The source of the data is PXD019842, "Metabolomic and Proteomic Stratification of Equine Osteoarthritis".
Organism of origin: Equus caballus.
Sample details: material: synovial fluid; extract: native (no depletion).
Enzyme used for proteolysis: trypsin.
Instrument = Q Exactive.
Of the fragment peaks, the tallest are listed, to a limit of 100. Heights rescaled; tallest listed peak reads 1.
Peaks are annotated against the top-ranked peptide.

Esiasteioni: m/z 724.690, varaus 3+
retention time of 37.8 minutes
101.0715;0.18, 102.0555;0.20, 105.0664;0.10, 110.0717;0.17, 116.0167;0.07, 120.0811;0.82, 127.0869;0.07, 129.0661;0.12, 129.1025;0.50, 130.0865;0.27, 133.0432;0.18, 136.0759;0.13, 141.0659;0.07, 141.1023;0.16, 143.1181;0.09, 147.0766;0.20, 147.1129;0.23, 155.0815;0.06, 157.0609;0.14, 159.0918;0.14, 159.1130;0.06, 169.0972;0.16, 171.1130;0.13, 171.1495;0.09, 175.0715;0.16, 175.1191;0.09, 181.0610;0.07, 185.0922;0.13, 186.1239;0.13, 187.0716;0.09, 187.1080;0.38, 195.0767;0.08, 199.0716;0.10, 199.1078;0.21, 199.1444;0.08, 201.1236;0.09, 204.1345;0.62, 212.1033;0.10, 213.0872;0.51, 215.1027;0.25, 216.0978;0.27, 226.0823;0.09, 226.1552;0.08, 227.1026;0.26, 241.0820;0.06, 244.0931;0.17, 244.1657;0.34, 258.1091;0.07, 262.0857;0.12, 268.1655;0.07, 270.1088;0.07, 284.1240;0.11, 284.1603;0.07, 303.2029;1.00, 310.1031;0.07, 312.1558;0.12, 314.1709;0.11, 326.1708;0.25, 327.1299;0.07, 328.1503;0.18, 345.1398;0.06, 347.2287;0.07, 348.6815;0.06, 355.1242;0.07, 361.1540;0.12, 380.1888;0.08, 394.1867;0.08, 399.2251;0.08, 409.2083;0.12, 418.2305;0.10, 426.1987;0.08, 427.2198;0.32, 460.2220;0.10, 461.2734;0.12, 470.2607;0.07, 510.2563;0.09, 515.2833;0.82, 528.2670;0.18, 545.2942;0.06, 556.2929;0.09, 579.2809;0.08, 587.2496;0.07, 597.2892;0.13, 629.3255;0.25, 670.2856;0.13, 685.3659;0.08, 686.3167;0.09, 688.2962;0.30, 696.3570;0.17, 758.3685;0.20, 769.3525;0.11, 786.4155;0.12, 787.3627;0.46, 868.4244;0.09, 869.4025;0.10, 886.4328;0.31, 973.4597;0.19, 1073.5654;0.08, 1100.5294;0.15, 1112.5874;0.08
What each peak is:
204.1345,y_1 +K(+57.02)
303.2029,y_2 +V
418.2305,y_3 +D
515.2833,y_4 +P
629.3255,y_5 +N
758.3685,y_6 +E
973.4597,y_8 +SQ
199.1078,b_2 +TP
328.1503,b_3 +E
427.2198,b_4 +V
528.2670,b_5 +T
688.2962,b_6 +C(+57.02)
787.3627,b_7 +V
886.4328,b_8 +V
1100.5294,b_10 +VD
186.1239,y_1-H2O
187.1080,y_1-NH3
869.4025,y_7-NH3
409.2083,b_4-H2O
510.2563,b_5-H2O
670.2856,b_6-H2O
769.3525,b_7-H2O
868.4244,b_8-H2O
171.1130,a_2
399.2251,a_4
312.1558,int(PDV)
314.1709,int(VVD)
326.1708,int(PEV)
327.1299,int(NPD)
345.1398,int(SQE)
361.1540,int(VTC(+57.02))
426.1987,int(NPDV)
460.2220,int(VTC(+57.02)V)
587.2496,int(PEVTC(+57.02))
686.3167,int(PEVTC(+57.02)V)
101.0715,Q immonium
102.0555,E immonium
133.0432,C(cam) immonium
Top candidate: TPEVTC(+57.02)VVVDVSQENPDVK(+57.02) (45%) / TPEVTC(+57.02)VVVDVSQENPD(+57.02)VK (15%)
Precursor neutral mass: 2171.048 Da